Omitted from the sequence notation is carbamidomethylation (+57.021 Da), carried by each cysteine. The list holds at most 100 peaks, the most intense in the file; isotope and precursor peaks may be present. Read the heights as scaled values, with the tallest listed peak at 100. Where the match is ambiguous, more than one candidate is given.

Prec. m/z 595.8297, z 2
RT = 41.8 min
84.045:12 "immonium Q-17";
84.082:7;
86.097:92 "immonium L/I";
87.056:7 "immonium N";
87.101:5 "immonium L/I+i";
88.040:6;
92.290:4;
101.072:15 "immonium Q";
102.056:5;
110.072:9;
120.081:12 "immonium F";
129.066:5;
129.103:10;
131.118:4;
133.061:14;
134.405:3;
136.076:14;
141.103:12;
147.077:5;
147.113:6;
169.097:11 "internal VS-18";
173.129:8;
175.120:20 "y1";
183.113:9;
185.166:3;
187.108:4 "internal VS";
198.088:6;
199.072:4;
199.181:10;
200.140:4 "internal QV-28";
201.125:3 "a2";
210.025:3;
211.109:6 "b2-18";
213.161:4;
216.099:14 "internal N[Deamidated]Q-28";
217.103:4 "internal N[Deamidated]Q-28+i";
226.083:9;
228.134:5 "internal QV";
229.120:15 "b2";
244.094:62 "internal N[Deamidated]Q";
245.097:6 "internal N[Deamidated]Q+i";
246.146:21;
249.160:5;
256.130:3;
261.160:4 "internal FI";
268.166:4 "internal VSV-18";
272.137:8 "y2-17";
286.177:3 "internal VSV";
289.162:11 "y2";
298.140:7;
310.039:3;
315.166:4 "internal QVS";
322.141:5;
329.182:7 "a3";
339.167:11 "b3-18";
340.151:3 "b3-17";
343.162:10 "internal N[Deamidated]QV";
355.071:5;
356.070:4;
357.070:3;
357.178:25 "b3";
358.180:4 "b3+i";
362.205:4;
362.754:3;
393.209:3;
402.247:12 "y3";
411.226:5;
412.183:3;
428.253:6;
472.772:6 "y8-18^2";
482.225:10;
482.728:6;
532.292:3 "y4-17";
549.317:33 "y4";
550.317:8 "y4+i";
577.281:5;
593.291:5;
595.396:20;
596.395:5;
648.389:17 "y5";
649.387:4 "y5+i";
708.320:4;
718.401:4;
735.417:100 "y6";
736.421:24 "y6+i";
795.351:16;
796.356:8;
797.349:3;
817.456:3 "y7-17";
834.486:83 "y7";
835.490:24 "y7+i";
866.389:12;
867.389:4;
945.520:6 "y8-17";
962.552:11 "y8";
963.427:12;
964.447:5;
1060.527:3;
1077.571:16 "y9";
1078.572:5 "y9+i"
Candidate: LN[Deamidated]QVSVFINR, confident
Error: -0.6 ppm; Explained intensity: 67%; Cleavages seen: 9 of 9; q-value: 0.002; Protein: Cytochrome c oxidase subunit 2 (cox2, A0A0E3SWY7); Stretches of unproven order: none

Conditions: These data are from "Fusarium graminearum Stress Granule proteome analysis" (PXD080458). The sample material stems from Fusarium graminearum. Sample details: extract: stress granule-enriched fraction. Proteins were digested with trypsin. Analysis was carried out on Q Exactive.